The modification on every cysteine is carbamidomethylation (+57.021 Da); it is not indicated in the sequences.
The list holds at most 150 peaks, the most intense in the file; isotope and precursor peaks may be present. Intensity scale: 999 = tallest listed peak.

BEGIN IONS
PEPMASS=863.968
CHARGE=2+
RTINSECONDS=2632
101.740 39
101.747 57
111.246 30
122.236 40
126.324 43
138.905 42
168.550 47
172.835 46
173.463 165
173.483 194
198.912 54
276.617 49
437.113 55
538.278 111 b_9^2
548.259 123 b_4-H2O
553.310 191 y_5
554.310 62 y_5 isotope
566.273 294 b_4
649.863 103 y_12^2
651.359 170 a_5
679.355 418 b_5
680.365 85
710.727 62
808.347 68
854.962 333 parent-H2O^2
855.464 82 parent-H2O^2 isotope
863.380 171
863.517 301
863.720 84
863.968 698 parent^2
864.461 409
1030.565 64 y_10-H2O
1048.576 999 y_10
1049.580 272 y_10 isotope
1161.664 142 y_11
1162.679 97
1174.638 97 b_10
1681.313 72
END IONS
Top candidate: EWLHLPAEVVPATHK
Reliability: strong
Also possible: nothing close
PTMs: none; Calculated monoisotopic mass: 1725.9202 Da; Bonds covered: 5 of 14; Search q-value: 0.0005; Order not fixed by the main ion series: E1-L3, P6-V9, P11-K15

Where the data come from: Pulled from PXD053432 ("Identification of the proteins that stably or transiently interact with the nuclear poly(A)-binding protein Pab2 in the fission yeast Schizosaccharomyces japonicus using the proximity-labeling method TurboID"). The material is from Schizosaccharomyces japonicus. Experimental condition: material: vegetative cells; genotype: parental strain (untagged); treatment: no bait (parental control); extract: streptavidin enrichment of biotinylated proteins. Protease: trypsin. Acquisition details: instrument Orbitrap Fusion, fragmentation HCD.